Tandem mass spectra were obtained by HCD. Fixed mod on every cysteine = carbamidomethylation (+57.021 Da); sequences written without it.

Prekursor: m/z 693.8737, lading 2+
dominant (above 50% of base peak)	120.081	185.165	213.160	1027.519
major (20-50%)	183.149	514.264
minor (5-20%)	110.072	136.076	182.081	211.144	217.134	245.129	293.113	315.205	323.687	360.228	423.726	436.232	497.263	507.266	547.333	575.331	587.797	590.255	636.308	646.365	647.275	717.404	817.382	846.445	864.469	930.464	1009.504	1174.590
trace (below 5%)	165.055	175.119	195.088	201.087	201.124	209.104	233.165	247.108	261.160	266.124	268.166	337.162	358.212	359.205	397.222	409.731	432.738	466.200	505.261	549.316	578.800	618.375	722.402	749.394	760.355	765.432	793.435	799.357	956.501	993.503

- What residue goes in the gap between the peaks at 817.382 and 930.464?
  Measured gap 113.082 versus residue mass 113.084: a match to leucine or isoleucine (L/I).

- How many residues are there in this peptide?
  Peptide length = 13 residues.

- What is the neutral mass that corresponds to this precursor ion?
  1385.733 Da; that is (m/z − 1.00728) times 2.

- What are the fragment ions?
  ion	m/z
y1 +Y	182.081
y5	590.255
y6 +G	647.275
y7 +L	760.355
y8 +G	817.382
y9 +L	930.464
y10 +P	1027.519
y10(2+)	514.264
y11 +F	1174.590
y11(2+)	587.797
b2 +VL	213.160
b3 +F	360.228
y2-18	293.113
y10-18	1009.504
y10-18(2+)	505.261
a2	185.165
internal PL-28	183.149
internal GH	195.088
internal AE	201.087
internal HA	209.104
internal PL	211.144
internal FP-28	217.134
internal LF-28	233.165
internal FP	245.129
internal LF	261.160
internal GHA	266.124
internal PLG	268.166
internal GHAA	337.162
internal LFP	358.212
internal PLGLGH	575.331
Imm-H	110.072
Imm-F	120.081
Imm-Y	136.076

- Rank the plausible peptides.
  VLFPLGLGHAAEY, very strong, 99%

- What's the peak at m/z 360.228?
  m/z 360.228 is b3: the first 3 residues (VLF), charge 1+.

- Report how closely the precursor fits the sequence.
  Calculated m/z: 693.8744; error: -1.1 ppm.

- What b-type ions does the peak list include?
  b2 and b3.